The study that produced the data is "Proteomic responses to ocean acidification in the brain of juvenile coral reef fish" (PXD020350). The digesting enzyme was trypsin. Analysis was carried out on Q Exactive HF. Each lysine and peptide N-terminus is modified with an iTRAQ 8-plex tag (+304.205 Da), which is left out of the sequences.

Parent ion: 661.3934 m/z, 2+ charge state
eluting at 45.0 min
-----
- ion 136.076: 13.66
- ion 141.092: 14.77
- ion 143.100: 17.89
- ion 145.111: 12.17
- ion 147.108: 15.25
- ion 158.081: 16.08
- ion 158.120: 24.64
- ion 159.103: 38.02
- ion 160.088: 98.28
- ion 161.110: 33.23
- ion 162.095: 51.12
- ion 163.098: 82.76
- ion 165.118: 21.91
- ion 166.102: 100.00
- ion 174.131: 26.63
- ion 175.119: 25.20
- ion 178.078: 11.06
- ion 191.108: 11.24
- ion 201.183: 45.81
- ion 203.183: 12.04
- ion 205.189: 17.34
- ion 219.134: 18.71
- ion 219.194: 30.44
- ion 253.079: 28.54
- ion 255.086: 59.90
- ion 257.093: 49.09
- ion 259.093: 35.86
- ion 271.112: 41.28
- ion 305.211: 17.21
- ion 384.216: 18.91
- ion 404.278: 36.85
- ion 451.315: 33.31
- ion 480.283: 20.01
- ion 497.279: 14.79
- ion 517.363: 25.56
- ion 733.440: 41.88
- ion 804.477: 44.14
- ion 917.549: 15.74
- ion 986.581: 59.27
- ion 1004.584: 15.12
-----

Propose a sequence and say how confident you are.
  VLTDALSVLS - 0.99

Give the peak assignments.
219.134 (y(2) +LS) | 404.278 (b(1) +V) | 517.363 (b(2) +L) | 733.440 (b(4) +TD) | 804.477 (b(5) +A) | 917.549 (b(6) +L) | 1004.584 (b(7) +S) | 986.581 (b(7)-H2O) | 305.211 (intact tag)

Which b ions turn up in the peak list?
b1, b2, b4, b5, b6 and b7.

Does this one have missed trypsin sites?
No site was missed.